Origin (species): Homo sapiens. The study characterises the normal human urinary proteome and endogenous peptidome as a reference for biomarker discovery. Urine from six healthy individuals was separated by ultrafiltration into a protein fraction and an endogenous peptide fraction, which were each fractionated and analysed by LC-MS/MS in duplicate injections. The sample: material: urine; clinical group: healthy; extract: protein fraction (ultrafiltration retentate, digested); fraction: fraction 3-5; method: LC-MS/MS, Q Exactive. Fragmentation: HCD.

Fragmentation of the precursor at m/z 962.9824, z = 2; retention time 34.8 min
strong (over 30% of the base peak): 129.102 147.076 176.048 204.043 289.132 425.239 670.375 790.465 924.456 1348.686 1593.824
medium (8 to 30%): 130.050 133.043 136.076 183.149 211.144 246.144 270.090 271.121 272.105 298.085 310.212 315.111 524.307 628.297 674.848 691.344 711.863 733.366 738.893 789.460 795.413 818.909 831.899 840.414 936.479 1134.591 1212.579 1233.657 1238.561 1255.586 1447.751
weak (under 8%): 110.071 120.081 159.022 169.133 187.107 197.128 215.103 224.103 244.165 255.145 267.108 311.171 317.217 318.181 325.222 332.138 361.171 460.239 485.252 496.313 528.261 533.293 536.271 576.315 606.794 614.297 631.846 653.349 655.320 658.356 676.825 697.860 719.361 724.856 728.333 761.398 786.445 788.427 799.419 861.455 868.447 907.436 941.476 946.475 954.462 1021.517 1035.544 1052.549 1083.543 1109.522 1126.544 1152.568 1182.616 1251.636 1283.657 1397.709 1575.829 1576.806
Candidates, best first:
- (carb)-C(cam)KPVNTFVHEPLVDVQ: 0.99
Modifications: carbamylation on the N-terminus and carbamidomethylation on C1
Theoretical neutral mass: 1923.9513 Da
Error: -0.5 ppm
Precursor neutral mass: 1923.950 Da
Order not shown by the fragments: P3-V4
Peak labels:
* 204.043 = b1+
* 147.076 = y1+
* 176.048 = a1+
* 425.239 = int PLVD
* 1593.824 = y14+
* 670.375 = y6+
* 133.043 = immonium C(cam)
* 246.144 = y2+
* 840.414 = b14++
* 1255.586 = b10+
* 211.144 = int PL
* 130.050 = y1-NH3+
* 524.307 = int PLVDV
* 936.479 = y8+
* 315.111 = b2-NH3+
* 831.899 = b14-NH3++
* 628.297 = b10++
* 1238.561 = b10-NH3+
* 183.149 = int PL-CO
* 310.212 = int PLV
* 733.366 = b12++
* 658.356 = int PVNTFV
* 110.071 = immonium H
* 120.081 = immonium F
* 1035.544 = y9+
* 267.108 = int HE
* 169.133 = int PV-CO
* 332.138 = b2+
* 1576.806 = y14-NH3+
* 1397.709 = y12+
* 1126.544 = b9+
* 799.419 = y7+
* 311.171 = int PVN
* 197.128 = int PV
* 187.107 = int VD-CO
* 724.856 = b12-NH3++
* 1182.616 = y10+
* 676.825 = b11++
* 460.239 = y4+
* 485.252 = int TFVH
* 325.222 = int KPV
* 215.103 = int VD
* 1283.657 = y11+
* 1109.522 = b9-NH3+
* 861.455 = y15++
* 528.261 = b4+
* 653.349 = y6-NH3+
* 954.462 = p-NH3++
* 361.171 = y3+